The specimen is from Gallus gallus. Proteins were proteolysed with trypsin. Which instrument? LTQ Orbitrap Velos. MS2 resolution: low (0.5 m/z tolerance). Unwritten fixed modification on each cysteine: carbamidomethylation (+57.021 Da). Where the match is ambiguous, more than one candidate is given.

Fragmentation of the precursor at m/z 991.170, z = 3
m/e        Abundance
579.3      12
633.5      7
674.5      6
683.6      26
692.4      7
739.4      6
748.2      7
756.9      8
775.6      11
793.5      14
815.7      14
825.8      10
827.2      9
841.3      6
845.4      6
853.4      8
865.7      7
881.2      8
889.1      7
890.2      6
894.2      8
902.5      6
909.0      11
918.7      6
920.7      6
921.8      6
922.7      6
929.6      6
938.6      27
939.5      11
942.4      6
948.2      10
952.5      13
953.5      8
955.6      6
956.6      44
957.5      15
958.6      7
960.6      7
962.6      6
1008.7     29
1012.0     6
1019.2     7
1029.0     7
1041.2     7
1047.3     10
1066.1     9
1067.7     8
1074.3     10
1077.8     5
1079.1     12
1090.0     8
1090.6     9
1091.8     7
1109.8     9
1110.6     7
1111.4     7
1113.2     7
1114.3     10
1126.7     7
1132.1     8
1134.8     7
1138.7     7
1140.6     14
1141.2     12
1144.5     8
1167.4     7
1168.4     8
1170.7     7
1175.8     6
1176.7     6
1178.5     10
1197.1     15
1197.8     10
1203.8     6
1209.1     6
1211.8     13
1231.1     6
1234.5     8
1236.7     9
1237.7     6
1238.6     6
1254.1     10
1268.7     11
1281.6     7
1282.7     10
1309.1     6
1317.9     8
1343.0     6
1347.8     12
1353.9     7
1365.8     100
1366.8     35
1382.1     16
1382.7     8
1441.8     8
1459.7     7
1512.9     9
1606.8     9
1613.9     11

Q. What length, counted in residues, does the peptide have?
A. 27 residues long.

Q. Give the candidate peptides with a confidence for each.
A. HAGAEILTYPSAFTFPTGSAHWEVLLR
Confidence in the match: 99%
Also possible: none close

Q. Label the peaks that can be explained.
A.
579.3	b6
674.5	b7-H2O
683.6	y12^2+
692.4	b7
756.9	y13^2+
793.5	b8
815.7	y6
881.2	y15^2+
894.2	b17-H2O^2+
938.6	b9-H2O
939.5	b9-H2O isotope
952.5	y7
953.5	y7 isotope
956.6	b9
957.5	b9 isotope
1008.7	y18^2+
1079.1	b21^2+
1090.0	y19^2+
1140.6	b11 or y20^2+
1197.1	y21^2+
1211.8	b12
1236.7	b23^2+
1254.1	y22^2+
1268.7	y11
1347.8	y12-H2O
1353.9	y24^2+
1365.8	y12
1366.8	y12 isotope
1459.7	b14
1512.9	y13
1606.8	b15
1613.9	y14

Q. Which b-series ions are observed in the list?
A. b6, b7, b8, b9, b12, b14, b15, b21 and b23.

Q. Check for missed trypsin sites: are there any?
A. No missed sites.

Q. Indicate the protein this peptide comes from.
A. Deaminated glutathione amidase (LOC121106470, A0A8V1AH26), residues 234 to 260.